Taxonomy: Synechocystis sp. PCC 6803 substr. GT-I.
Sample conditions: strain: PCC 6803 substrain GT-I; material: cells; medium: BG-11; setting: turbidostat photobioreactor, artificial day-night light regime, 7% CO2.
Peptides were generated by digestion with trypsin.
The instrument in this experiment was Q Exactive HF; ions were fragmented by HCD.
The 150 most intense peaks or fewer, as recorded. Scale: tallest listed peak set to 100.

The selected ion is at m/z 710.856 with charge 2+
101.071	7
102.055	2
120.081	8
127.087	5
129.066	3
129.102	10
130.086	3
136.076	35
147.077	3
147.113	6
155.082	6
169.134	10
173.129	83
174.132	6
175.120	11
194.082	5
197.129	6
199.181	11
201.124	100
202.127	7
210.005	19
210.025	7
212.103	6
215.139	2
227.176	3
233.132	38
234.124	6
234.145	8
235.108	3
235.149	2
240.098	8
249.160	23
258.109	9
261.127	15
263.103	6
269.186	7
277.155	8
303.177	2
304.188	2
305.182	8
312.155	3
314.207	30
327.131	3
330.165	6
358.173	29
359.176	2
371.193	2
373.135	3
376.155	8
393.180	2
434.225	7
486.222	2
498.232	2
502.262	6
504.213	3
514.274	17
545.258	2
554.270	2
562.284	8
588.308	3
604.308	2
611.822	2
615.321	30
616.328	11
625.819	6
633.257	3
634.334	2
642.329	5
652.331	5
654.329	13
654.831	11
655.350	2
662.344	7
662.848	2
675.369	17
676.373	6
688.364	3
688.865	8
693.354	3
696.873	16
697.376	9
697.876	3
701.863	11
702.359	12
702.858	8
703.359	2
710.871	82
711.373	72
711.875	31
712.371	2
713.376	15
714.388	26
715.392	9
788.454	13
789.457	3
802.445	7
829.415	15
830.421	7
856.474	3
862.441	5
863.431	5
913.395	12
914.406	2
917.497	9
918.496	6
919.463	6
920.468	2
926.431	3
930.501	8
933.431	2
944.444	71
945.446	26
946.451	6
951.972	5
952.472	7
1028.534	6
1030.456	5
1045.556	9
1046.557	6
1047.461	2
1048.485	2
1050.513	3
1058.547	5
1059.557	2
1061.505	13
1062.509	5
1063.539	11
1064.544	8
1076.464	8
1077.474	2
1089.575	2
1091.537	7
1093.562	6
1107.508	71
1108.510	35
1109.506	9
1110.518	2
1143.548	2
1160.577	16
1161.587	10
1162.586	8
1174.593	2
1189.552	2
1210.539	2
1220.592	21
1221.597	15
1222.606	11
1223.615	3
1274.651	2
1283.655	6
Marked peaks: 147.113 (y1), 234.145 (y2), 305.182 (y3), 434.225 (y4), 562.284 (y5), 675.369 (y6), 788.454 (y7), 917.497 (y8), 1045.556 (y9), 1160.577 (y10), 261.127 (b2), 376.155 (b3), 504.213 (b4), 633.257 (b5), 129.102 (y1-H2O), 130.086 (y1-NH3), 545.258 (y5-NH3), 1028.534 (y9-NH3), 514.274 (y9-H2O^2), 1143.548 (y10-NH3), 197.129 (b2-CH4SO), 312.155 (b3-CH4SO), 233.132 (a2), 101.071 (Q immonium), 102.055 (E immonium), 235.149 (y2 13C), 676.373 (y6 13C), 789.457 (y7 13C), 918.496 (y8 13C), 1046.557 (y9 13C), 1161.587 (y10 13C), 1162.586 (y10 13C2)
Putative peptide: M(+15.99)LDQEILQEASK, 99%
Modifications: oxidation on M1; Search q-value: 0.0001; Taxon: Synechocystis sp.; Precursor neutral mass: 1419.697 Da; Order not fixed by the main ion series: M1-L2
Probable co-eluting peptide: DTISGAYPPIAC(+57.02)R (2+, m/z 710.85): 175.120 (y1), 330.165 (b3), 616.328 (y5), 713.376 (y6), 1091.537 (y10)